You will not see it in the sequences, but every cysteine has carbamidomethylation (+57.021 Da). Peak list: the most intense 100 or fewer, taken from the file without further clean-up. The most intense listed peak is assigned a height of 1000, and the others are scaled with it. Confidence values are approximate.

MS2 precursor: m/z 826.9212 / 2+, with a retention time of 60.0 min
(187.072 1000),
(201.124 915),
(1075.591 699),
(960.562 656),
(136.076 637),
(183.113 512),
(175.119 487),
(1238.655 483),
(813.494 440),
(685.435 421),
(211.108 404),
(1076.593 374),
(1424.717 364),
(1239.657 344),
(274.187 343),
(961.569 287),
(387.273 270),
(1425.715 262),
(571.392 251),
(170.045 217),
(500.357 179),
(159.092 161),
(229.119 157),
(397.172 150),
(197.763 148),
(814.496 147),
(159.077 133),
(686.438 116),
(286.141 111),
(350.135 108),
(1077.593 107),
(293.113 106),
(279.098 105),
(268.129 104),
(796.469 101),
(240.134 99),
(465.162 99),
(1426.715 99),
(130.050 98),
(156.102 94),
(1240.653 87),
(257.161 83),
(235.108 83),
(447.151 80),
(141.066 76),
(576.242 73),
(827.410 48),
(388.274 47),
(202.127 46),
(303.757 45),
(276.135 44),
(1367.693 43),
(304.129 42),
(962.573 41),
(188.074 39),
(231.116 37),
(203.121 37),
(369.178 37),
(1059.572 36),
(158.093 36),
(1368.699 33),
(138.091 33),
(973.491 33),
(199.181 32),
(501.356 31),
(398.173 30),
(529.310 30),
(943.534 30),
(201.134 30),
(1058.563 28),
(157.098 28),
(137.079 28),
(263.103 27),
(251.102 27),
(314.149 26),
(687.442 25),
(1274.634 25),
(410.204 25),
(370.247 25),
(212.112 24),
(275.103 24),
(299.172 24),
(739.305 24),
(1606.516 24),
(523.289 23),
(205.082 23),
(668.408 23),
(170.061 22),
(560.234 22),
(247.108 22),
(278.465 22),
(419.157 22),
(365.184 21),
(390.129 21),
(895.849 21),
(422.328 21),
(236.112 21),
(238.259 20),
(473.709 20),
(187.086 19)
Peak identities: 136.076 immonium Y, 137.079 immonium Y M+1, 157.098 int(VG), 158.093 y1-NH3+, 159.077 int(GE-CO), 175.119 y1+, 187.072 int(GE), 188.074 int(GE) M+1, 201.124 a2+, 202.127 a2+ M+1, 211.108 b2-H2O+, 212.112 b2-H2O+ M+1, 229.119 b2+, 235.108 int(DF-CO), 236.112 int(DF-CO) M+1, 251.102 int(YD-CO), 257.161 y2-NH3+, 263.103 int(DF), 268.129 b3-H2O+, 274.187 y2+, 275.103 int(EY-H2O), 276.135 int(FQ), 279.098 int(YD), 286.141 b3+, 293.113 int(EY), 299.172 int(NAL), 314.149 int(QNA), 350.135 int(GEY), 370.247 y3-NH3+, 387.273 y3+, 388.274 y3+ M+1, 397.172 b4-H2O+, 398.173 b4-H2O+ M+1, 465.162 int(GEYD), 500.357 y4+, 501.356 y4+ M+1, 560.234 b5-H2O+, 571.392 y5+, 668.408 y6-NH3+, 685.435 y6+, 686.438 y6+ M+1, 687.442 y6+ M+2, 796.469 y7-NH3+, 813.494 y7+, 814.496 y7+ M+1, 943.534 y8-NH3+, 960.562 y8+, 961.569 y8+ M+1, 962.573 y8+ M+2, 1058.563 y9-NH3+, 1059.572 y9-NH3+ M+1, 1075.591 y9+, 1076.593 y9+ M+1, 1077.593 y9+ M+2, 1238.655 y10+, 1239.657 y10+ M+1, 1240.653 y10+ M+2, 1367.693 y11+, 1368.699 y11+ M+1, 1424.717 y12+, 1425.715 y12+ M+1, 1426.715 y12+ M+2
Proposed peptide: EVGEYDFQNALIVR (0.99)
Molecular formula: C74H113N19O24
Monoisotopic mass: 1651.8206 Da
Precursor error: +4.4 ppm
Matched intensity: 83%
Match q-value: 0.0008
Source protein: Albumin (ALB, P35747)
Location: 420-433
Peptide ends: one end was not made by the enzyme
Order taken from the database: E1-V2

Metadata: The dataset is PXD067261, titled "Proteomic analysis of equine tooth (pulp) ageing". The sample under study is from Equus caballus. Recorded for this sample: material: dental pulp of cheek tooth; extract: guanidine hydrochloride extract. Proteolytic enzyme: trypsin. The mass spectrometer used for acquisition was Q Exactive HF.